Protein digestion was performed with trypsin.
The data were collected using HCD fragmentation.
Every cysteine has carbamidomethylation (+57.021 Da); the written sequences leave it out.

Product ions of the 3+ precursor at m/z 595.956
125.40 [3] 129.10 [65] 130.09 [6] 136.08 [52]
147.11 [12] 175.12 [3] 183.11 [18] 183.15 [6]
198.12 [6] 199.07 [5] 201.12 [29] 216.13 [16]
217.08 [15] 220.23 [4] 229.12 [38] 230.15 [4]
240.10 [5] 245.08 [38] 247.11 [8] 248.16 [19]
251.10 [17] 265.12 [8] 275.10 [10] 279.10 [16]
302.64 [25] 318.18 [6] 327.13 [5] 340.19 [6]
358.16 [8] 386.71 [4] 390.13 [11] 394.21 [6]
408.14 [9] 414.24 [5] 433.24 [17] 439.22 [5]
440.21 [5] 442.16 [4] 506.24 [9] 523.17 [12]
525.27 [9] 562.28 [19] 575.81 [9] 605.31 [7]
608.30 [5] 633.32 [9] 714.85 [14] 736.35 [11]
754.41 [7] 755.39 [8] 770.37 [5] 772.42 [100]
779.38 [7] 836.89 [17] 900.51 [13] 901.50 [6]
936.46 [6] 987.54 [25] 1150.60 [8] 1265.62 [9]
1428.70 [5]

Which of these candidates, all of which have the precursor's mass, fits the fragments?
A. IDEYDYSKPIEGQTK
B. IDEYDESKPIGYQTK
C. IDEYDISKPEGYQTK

A
Series b and y, matched ions: 18 for A, 12 for B and 12 for C.

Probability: 99%
Identified fragments: 772.42: y7+ | 129.10: y1-H2O+ | 136.08: Y immonium | 229.12: b2+ | 245.08: internal DE | 201.12: a2+ | 987.54: y9+ | 248.16: y2+ | 562.28: y5+ | 836.89: y14++ | 433.24: y4+ | 251.10: internal YS | 216.13: internal SK | 279.10: internal YD | 217.08: internal DE-CO | 714.85: y12++ | 900.51: y8+ | 523.17: internal DEYD | 147.11: y1+ | 390.13: internal DEY-H2O | 1265.62: y11+ | 575.81: y10++ | 525.27: internal PIEGQ | 633.32: y11++ | 408.14: internal DEY | 755.39: y7-NH3+ | 358.16: b3+ | 1150.60: y10+ | 754.41: y7-H2O+ | 779.38: y13++ | 340.19: internal PIE | 130.09: y1-NH3+ | 198.12: internal SK-H2O | 770.37: y13-H2O++ | 1428.70: y12+ | 442.16: internal YDY | 386.71: y7++ | 230.15: y2-H2O+
Further peaks fit a co-eluting peptide: QQSIMVGMGNK (2+), giving 318.18: y3+ | 506.24: y5+ | 605.31: y6+ | 736.35: y7+ | 936.46: y9+